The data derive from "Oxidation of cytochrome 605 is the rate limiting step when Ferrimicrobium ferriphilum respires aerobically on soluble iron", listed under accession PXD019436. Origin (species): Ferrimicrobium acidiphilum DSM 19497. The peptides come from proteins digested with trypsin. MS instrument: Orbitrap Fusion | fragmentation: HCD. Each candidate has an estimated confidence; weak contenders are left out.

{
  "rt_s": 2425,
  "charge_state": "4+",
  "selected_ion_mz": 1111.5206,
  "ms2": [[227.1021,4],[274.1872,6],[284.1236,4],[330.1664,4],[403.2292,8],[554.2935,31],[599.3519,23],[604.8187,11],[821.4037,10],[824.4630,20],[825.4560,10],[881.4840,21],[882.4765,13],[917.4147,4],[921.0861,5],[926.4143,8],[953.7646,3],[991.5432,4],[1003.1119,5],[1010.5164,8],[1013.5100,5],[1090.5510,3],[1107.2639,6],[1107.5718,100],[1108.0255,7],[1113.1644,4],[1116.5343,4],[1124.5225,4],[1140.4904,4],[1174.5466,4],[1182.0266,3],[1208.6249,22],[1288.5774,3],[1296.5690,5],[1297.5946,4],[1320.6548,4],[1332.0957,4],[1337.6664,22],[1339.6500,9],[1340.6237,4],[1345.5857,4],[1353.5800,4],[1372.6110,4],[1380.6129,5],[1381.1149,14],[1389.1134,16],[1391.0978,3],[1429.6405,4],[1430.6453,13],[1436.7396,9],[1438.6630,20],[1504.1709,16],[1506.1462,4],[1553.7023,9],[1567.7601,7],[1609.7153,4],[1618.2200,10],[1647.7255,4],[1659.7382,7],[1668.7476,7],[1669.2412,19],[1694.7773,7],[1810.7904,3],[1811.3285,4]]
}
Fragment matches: 274.1872 [y2+] | 403.2292 [y3+] | 599.3519 [y5+] | 824.4630 [y7+] | 881.4840 [y8+] | 1010.5164 [y9+] | 1107.5718 [y10+] | 554.2935 [y10++] | 1208.6249 [y11+] | 604.8187 [y11++] | 1337.6664 [y12+] | 1436.7396 [y13+] | 1116.5343 [b19++] | 1288.5774 [b22++] | 1345.5857 [b24++] | 1381.1149 [b25++] | 921.0861 [b25+++] | 1430.6453 [b26++] | 1504.1709 [b27++] | 1003.1119 [b27+++] | 1553.7023 [b28++] | 1618.2200 [b29++] | 1668.7476 [b30++] | 1090.5510 [y10-NH3+] | 1320.6548 [y12-NH3+] | 1108.0255 [b19-NH3++] | 1372.6110 [b25-NH3++] | 1609.7153 [b29-NH3++] | 1659.7382 [b30-H2O++] | 1107.2639 [p-NH3++++] | 227.1021 [internal PE] | 284.1236 [internal PEG] | 330.1664 [internal VET] | 1669.2412 [b30++ isotope]
Best match: VDVGWSEAPEAHHWELFLQDNDGGAVM[+15.9949]VETPEGPQPVEVR
Confidence in the match: 0.85
Also possible: something else (prob. 0.15)
Monoisotopic mass: 4442.0550 Da; Error: -0.4 ppm; Backbone bonds with an ion: 15 of 39; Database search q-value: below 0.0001; Order taken from the database: V1-Q19, D20-D22, P34-Q35, P36-V37, V39-R40